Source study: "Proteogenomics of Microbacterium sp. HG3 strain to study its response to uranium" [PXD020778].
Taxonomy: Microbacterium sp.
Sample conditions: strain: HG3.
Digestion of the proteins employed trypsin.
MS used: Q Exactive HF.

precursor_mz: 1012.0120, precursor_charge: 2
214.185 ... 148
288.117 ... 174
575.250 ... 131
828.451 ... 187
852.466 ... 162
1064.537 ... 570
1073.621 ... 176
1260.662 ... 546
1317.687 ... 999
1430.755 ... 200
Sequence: SEAYAALGPVPDSVASAYVR
Reliability: 90%
Chemical formula: C90H139N23O30
Explained intensity: 85%
Bonds covered: 6 of 19
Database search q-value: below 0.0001
Neutral mass: 2022.009 Da
Order not shown by the fragments: S1-A3, Y4-A6, P9-V10, P11-D12, S13-R20
Ion assignments: b3 288.12, b6-H2O 575.25, y8 852.47, y10 1064.54, y12 1260.66, y13 1317.69, y14 1430.76